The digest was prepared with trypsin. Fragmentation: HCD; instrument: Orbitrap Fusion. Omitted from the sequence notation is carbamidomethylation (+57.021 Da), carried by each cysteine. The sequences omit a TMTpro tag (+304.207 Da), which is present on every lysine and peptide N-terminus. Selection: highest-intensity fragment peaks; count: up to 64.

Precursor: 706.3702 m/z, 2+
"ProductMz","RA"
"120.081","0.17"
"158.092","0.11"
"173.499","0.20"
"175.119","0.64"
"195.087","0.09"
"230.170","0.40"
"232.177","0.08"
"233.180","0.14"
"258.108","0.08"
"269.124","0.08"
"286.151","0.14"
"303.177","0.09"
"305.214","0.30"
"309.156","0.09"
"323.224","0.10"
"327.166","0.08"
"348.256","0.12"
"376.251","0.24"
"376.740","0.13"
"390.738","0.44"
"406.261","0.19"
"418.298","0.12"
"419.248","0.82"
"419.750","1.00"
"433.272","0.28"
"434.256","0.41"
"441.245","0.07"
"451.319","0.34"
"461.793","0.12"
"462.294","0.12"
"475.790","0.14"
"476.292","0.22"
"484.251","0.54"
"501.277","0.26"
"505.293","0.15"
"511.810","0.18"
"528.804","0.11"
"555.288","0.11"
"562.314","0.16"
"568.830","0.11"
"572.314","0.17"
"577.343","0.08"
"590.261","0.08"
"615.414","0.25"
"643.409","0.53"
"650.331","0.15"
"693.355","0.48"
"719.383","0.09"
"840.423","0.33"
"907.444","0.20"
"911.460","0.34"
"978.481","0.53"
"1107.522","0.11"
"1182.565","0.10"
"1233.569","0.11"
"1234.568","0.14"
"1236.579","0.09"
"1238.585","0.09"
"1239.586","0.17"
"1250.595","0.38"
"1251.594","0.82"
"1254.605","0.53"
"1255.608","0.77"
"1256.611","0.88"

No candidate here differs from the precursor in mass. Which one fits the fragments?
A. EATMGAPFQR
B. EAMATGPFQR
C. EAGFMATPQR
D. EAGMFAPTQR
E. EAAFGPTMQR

Candidate D: EAGMFAPTQR. Matched b and y ion counts: 6 for A, 6 for B, 11 for C, 13 for D and 6 for E.

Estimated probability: 0.99
Peak identities: y1 175.119, y2 303.177, y4 501.277, y5 572.314, y6 719.383, y8 907.444, y9 978.481, b1 434.256, b2 505.293, b3 562.314, b4 693.355, b5 840.423, b6 911.460, y1-17 158.092, y2-17 286.151, y4-17 484.251, y5-17 555.288, a1 406.261, internal-PTQ-18 309.156, internal-PTQ 327.166, F immonium 120.081, tag ion 305.214